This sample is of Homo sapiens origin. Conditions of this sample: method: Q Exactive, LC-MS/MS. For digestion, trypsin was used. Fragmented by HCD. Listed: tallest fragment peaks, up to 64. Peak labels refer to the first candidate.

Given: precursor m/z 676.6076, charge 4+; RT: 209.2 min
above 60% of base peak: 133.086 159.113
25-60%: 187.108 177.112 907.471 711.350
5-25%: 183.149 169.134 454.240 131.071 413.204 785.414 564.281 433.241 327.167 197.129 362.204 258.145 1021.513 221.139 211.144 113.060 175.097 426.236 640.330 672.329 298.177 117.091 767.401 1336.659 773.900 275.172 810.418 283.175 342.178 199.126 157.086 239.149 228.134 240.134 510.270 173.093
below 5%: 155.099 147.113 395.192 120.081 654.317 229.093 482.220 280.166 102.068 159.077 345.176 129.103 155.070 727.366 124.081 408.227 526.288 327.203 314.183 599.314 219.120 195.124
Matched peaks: 120.081: imm. F; 129.103: y(1)-H2O; 147.113: y(1); 159.077: int. AS; 159.113: a(2); 169.134: int. PV-CO; 173.093: y(4)-NH3++; 183.149: int. PI-CO; 187.108: b(2); 197.129: int. PV; 211.144: int. PI; 228.134: int. NI; 229.093: int. GGN; 240.134: b(3)-H2O; 258.145: b(3); 275.172: y(3); 280.166: int. SPI-H2O; 298.177: int. SPI; 327.167: b(4)-H2O; 342.178: int. GGNI; 345.176: b(4); 362.204: y(4); 413.204: int. PISD; 426.236: b(5)-H2O; 433.241: y(5); 454.240: y(9)++; 526.288: int. PISDL; 564.281: y(6); 640.330: int. PISDLN; 654.317: b(8)-H2O; 672.329: b(8); 711.350: y(7); 767.401: b(9)-H2O; 773.900: y(15)++; 785.414: b(9); 810.418: y(8); 907.471: y(9); 1021.513: y(10); 1336.659: y(13)
Assignment: SVASVGGNIITASPISDLNPVFMASGAK - 99%
Formula: C118H195N31O39S
Monoisotopic mass: 2702.3949 Da
Error: +2.4 ppm
Intensity explained: 63%
From protein: Xanthine dehydrogenase/oxidase (XDH, P47989)
Neutral mass: 2702.401 Da
Order not shown by the fragments: S1-V2, V5-N8, I10-S13, P14-I15, S16-L18, G26-A27